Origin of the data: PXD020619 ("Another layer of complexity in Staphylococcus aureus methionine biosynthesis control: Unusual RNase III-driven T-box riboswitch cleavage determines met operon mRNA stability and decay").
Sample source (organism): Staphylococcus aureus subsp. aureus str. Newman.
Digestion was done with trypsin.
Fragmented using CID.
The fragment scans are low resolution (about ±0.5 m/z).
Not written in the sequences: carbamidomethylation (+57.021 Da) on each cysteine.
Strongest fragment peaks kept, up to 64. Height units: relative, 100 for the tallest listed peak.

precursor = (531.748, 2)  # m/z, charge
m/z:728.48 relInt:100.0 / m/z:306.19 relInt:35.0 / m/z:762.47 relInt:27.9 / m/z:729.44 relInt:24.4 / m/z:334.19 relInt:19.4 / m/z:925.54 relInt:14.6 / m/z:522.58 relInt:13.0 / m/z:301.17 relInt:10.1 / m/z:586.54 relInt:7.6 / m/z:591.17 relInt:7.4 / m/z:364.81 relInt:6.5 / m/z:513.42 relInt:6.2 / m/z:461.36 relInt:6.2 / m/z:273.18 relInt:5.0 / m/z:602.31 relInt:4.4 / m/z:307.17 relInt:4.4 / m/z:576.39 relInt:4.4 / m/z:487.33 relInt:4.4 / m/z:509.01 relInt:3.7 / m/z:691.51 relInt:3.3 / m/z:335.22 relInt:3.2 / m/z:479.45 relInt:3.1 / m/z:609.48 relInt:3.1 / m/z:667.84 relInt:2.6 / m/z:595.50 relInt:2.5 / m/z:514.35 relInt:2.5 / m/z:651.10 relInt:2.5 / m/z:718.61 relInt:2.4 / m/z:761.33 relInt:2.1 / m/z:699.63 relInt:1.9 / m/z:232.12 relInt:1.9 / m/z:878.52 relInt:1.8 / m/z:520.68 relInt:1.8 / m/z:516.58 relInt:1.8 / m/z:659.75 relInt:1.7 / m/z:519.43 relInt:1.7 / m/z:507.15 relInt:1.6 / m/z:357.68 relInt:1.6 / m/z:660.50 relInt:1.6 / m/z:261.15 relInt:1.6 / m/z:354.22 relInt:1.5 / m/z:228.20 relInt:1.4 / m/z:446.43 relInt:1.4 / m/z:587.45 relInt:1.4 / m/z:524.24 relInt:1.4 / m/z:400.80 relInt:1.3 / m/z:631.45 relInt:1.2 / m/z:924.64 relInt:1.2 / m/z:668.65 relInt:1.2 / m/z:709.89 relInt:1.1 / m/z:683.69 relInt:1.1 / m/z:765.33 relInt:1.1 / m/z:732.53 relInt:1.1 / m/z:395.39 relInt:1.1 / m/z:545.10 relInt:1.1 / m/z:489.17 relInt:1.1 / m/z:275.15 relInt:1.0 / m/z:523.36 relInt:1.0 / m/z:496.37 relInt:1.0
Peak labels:
273.18	a2
301.17	b2
461.36	y3
487.33	b4
522.58	precursor-H2O^2+
576.39	y4
602.31	b5
691.51	y5
762.47	y6
925.54	y7
Proposed peptides:
1. HYADDYLR(+10.01) (confidence 99%)
Modifications: a heavy SILAC label on R8; Molecular formula: C41[13C]6H65N9[15N]4O15; Theoretical neutral mass: 1061.4806 Da; Bond coverage: 5 of 7; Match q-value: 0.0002; Protein: Uncharacterized protein (NWMN_2048, A0A0H3KI18); Protein's organism: Staphylococcus aureus; Observed mass: 1061.481 Da; Order not fixed by the main ion series: Y6-R8